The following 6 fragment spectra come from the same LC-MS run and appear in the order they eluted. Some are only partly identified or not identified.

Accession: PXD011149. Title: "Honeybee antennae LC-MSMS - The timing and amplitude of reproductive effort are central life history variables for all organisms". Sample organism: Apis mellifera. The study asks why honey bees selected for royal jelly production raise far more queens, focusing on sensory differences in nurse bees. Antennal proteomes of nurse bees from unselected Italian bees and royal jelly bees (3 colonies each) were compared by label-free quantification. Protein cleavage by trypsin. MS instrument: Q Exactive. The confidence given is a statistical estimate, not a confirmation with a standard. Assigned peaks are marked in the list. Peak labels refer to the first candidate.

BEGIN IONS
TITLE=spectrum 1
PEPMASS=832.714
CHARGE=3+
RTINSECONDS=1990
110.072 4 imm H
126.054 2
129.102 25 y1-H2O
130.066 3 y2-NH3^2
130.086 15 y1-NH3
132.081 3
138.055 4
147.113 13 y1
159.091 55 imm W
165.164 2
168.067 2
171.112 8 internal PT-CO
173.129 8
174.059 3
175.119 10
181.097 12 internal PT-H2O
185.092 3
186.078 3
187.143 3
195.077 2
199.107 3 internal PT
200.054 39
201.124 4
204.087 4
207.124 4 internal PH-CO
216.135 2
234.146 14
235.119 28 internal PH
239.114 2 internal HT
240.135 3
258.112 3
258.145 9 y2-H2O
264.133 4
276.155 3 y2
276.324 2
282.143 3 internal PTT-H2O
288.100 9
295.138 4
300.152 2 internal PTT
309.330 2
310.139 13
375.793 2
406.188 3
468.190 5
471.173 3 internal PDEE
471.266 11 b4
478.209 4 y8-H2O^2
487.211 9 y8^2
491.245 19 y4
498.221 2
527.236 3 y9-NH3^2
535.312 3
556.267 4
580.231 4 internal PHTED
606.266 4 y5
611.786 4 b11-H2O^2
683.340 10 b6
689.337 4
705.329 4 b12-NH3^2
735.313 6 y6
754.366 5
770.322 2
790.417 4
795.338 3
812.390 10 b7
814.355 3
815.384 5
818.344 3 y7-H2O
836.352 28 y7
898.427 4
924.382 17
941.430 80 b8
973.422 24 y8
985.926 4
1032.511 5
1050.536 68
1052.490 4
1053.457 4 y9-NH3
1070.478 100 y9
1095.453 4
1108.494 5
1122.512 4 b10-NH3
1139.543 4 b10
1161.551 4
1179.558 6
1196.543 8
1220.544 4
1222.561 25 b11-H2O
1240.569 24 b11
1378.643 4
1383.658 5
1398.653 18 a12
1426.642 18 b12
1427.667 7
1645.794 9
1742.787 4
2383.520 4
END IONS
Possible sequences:
  [Carbamyl]-GTLRPDEEPTTWPHTEDSQEK (65%)
Measured neutral mass: 2495.120 Da

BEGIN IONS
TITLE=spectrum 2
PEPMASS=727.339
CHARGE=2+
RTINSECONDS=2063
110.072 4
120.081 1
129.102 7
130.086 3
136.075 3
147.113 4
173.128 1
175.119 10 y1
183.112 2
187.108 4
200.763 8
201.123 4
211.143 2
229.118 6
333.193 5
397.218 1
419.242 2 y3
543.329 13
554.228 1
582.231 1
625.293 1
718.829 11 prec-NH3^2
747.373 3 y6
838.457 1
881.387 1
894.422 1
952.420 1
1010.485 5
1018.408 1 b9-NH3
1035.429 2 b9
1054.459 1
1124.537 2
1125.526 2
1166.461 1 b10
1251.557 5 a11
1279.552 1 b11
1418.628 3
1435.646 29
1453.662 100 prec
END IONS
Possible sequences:
  QAELNEAQEMIR, carrying a sodium ion in place of a proton (+21.982 Da) at an undetermined site (40%)
Measured neutral mass: 1452.663 Da

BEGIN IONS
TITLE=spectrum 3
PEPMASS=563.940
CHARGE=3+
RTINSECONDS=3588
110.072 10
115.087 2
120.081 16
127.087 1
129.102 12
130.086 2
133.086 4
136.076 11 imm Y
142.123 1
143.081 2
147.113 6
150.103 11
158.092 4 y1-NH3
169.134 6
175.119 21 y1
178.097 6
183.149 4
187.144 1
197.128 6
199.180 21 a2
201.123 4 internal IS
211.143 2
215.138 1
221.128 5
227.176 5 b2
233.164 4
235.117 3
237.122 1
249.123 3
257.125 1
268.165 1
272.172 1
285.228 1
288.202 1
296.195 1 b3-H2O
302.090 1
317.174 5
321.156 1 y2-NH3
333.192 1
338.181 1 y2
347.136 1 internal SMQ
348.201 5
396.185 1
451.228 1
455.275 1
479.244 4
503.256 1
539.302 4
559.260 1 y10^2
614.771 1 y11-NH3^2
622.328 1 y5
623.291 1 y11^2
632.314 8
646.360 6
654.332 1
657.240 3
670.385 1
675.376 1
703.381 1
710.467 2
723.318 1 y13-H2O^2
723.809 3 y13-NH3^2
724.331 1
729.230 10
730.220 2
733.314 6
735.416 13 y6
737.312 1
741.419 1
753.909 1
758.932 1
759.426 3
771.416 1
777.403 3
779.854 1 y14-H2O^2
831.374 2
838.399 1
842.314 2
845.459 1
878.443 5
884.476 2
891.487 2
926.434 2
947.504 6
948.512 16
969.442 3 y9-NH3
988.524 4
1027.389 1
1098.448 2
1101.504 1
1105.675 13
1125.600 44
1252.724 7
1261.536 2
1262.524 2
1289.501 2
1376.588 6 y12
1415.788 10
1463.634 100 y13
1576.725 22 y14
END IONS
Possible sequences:
  IISMQMGGDLGQVYR + a sodium ion in place of a proton (+21.982 Da) (site open) (90%)
Measured neutral mass: 1688.798 Da

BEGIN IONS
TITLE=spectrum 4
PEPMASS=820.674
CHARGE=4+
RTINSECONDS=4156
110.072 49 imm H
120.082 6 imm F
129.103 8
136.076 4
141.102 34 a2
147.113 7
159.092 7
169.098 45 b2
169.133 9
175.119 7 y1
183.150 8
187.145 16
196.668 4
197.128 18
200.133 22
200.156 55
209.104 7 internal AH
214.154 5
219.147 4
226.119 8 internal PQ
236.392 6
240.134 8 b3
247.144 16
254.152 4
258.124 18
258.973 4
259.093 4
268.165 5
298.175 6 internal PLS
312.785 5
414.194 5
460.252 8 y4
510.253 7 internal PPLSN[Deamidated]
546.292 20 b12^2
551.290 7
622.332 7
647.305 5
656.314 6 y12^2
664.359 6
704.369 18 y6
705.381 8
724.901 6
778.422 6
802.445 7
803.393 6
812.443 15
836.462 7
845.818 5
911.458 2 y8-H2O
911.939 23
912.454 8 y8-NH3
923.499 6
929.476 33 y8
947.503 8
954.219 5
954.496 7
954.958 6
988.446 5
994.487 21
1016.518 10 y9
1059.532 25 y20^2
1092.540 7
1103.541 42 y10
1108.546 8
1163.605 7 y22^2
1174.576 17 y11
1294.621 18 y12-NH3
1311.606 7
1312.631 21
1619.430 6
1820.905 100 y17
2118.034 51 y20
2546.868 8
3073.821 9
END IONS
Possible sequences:
  APASTISAALAHAPLSPPLSN[Deamidated]HASSPQPFSPTR (75%)
Measured neutral mass: 3278.667 Da

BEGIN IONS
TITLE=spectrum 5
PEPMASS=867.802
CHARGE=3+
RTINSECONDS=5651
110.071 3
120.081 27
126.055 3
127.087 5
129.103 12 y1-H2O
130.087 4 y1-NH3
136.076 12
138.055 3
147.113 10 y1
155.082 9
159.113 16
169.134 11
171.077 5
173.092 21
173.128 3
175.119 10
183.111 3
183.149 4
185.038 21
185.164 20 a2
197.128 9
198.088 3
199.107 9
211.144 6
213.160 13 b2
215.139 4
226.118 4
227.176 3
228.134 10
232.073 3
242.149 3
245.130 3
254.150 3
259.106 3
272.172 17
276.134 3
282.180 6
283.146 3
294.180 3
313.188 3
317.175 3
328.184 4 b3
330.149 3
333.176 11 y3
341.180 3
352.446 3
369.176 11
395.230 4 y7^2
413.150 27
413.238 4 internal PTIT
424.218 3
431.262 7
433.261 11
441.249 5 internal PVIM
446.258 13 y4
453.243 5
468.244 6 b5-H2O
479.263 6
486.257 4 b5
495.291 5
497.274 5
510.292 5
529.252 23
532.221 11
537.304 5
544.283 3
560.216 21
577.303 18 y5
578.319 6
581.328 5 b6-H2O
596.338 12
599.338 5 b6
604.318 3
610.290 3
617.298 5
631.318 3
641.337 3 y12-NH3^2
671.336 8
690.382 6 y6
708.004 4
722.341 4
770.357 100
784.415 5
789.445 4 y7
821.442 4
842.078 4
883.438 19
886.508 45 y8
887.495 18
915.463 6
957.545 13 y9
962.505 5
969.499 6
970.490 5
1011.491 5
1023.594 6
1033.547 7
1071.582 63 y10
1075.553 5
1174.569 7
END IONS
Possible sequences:
  VIDASIM[Oxidation]PTITSGNINAPVIMIGEK selected as M+1 (50%)
  VIDASIMP[Oxidation]TITSGNINAPVIMIGEK selected as M+1 (35%)
Protein match: Glucose dehydrogenase [FAD, quinone] (LOC552457, A0A7M7GSU0)
Measured neutral mass: 2600.384 Da (M+1 peak)

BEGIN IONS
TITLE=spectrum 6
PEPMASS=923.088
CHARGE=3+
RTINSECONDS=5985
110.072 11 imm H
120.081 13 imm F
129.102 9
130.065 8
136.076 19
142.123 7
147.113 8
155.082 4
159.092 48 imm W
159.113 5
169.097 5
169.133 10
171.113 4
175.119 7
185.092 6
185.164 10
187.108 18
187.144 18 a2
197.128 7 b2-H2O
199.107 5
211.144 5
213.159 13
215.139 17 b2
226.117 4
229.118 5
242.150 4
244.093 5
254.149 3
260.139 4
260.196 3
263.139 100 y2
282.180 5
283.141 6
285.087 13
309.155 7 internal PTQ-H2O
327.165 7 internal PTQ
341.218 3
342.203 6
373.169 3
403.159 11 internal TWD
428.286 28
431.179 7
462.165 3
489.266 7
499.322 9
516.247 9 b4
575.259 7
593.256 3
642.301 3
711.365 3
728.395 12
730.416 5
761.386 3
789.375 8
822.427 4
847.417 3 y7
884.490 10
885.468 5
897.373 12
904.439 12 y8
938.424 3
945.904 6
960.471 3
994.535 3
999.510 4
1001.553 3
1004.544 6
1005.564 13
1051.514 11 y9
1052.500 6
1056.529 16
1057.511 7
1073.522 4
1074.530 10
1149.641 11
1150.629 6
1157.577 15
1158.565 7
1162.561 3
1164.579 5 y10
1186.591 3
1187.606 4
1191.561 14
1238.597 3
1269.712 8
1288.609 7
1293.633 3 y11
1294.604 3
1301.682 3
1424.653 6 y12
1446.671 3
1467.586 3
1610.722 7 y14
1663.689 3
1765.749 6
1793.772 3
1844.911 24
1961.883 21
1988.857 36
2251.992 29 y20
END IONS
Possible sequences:
  LTWDPTQGEEGEMEIFGHNHPVPF (90%)
Monoisotopic mass: 2766.2384 Da
Measured neutral mass: 2766.242 Da